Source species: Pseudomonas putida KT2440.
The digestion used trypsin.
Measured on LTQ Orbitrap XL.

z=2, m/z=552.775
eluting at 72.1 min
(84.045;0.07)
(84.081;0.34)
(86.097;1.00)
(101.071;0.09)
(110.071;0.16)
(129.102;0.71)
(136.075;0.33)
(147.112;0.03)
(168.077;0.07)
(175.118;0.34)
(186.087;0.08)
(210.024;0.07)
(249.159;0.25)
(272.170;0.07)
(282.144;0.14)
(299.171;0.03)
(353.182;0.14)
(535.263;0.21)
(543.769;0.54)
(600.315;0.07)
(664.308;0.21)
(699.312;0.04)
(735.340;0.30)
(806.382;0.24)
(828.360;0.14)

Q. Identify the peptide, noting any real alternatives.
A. QGLAAEC[Carbamidomethyl]SLR [secure, 99%]

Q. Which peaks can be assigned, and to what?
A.
84.045 → imm. E-H2O
86.097 → imm. L/I
101.071 → a1+
168.077 → b2-H2O+
175.118 → y1+
186.087 → b2+
282.144 → b3-NH3+
299.171 → b3+
353.182 → b4-NH3+
535.263 → y4+
543.769 → precursor-H2O++
664.308 → y5+
735.340 → y6+
806.382 → y7+

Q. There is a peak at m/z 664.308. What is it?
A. That's y5+ at m/z 664.308, in other words the last 5 residues (ECSLR), charge 1+.

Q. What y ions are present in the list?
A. y1, y4, y5, y6 and y7.

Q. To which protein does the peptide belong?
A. Alanine racemase, catabolic (dadX, Q88CB2), residues 182 to 191.

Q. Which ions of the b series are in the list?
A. b2 and b3.